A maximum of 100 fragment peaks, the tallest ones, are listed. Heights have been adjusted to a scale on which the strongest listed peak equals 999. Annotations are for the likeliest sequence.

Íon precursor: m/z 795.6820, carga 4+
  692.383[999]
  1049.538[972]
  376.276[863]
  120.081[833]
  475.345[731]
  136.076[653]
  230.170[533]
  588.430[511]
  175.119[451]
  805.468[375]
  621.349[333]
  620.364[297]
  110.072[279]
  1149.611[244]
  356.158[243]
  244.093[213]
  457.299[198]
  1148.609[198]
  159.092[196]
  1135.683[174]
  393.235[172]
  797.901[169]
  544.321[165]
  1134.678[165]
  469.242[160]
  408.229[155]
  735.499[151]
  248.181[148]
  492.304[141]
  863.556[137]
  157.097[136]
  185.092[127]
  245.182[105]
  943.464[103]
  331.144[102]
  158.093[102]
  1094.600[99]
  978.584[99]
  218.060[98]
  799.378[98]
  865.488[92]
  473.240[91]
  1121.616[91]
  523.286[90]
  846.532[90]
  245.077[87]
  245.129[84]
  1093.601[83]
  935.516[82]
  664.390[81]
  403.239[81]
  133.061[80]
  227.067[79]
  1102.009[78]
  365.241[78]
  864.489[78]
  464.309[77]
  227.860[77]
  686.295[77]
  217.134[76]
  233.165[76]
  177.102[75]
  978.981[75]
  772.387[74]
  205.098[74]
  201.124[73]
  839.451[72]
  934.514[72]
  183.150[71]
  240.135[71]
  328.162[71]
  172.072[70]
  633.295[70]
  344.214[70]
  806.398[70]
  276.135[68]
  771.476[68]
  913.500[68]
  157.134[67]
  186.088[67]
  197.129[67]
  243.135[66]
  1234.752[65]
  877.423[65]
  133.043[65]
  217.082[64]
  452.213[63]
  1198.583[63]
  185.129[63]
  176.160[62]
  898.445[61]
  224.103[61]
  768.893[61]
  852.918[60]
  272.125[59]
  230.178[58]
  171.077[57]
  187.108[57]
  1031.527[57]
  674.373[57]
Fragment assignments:
376.276  y1 +K(tmt)
475.345  y2 +V
588.430  y3 +L
735.499  y4 +F
863.556  y5 +Q
978.584  y6 +D
1134.678  y8 +GV
393.235  b1 +(tmt)-Y
492.304  b2 +V
621.349  b3 +E
692.383  b4 +A
805.468  b5 +I
934.514  b6 +E
1049.538  b7 +D
1148.609  b8 +V
846.532  y5-17
674.373  b4-18
1031.527  b7-18
365.241  a1
464.309  a2
664.390  a4
157.097  internal-VG
157.134  internal-AI-28
172.072  internal-GN
185.092  internal-PS
185.129  internal-AI
197.129  internal-VP
217.082  internal-ED-28
218.060  internal-C(cam)G
227.067  internal-ED-18
243.135  internal-IE
244.093  internal-DQ
245.077  internal-ED
272.125  internal-GVD
276.135  internal-QF
331.144  internal-IC(cam)G
356.158  internal-PSGN
469.242  internal-PSGNI
120.081  Imm-F
133.043  Imm-C(cam)
136.076  Imm-Y
230.170  tag ion
935.516  b6 isotope
1135.683  y8 isotope
1149.611  b8 isotope
Putative peptide: (tmt)-YVEAIEDVPSGNIC(cam)GLVGVDQFLVK(tmt) [99%]
Calculated monoisotopic mass: 3178.6990 Da
Explained intensity: 66%
Bonds covered: 15 of 24
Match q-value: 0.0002
Protein: Eukaryotic translation elongation factor 2 (eEF2, P13060)
Organism: Drosophila melanogaster

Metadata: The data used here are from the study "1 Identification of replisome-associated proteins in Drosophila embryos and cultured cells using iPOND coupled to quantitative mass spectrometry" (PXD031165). Source organism: Drosophila melanogaster. The sample: extract: iPOND streptavidin pull-down of EdU-labelled nascent chromatin; multiplexed conditions: EdU pulse and thymidine chase replicates. The digest was prepared with trypsin. The data were collected using HCD fragmentation.